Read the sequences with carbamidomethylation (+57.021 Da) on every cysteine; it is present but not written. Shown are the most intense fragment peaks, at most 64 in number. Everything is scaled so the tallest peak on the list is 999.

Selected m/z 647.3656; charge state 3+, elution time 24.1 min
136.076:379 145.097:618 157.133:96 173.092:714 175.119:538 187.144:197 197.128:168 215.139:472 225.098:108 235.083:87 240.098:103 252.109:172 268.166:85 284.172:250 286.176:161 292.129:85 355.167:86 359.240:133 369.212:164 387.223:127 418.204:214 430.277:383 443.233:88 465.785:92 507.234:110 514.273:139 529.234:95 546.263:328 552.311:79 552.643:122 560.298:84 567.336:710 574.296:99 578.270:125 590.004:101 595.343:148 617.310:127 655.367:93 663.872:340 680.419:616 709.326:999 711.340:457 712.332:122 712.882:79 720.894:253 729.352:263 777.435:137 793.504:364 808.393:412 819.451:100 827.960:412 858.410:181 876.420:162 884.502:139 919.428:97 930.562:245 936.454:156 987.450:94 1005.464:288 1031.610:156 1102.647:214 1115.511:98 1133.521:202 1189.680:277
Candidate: TAITLNHSATHLLHAALR
Probability correct: 0.99
Mods: none
Chemical formula: C85H142N28O24
Theoretical neutral mass: 1939.0752 Da
Species: Aliivibrio salmonicida
Peak annotations: {"173.09": "b2", "567.34": "y5", "145.10": "a2", "680.42": "y6", "175.12": "y1", "215.14": "internal IT", "827.96": "y15++", "430.28": "y4", "793.50": "y7", "663.87": "y12++", "1189.68": "y11", "720.89": "y13++", "284.17": "y5++", "930.56": "y8", "1102.65": "y10", "187.14": "internal IT-CO", "252.11": "internal NH", "197.13": "internal IT-H2O", "369.21": "b4-H2O", "286.18": "b3", "1031.61": "y9", "595.34": "y11++", "884.50": "y16++", "777.44": "y14++", "359.24": "y3", "387.22": "b4", "552.64": "y15+++ 13C", "225.10": "internal HS", "590.00": "y16+++", "819.45": "y15-NH3++", "574.30": "b11++", "465.79": "y8++", "268.17": "b3-H2O", "552.31": "y15+++"}
Another precursor seems to contribute: EITRNDFEQVYQNER, charge 3, m/z 647.64; its peaks: y3 418.20, y4 546.26, y5 709.33, b6 729.35, y6 808.39, b7 876.42, y7 936.45, b8 1005.46, b9 1133.52

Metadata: The sample was taken from Aliivibrio salmonicida LFI1238. Sample conditions: strain: LFI1238; medium: minimal medium with 1% beta-chitin as sole carbon source; time: mid-exponential phase. Enzymatic digestion was performed using trypsin. Note that the data were acquired on Q Exactive with HCD fragmentation.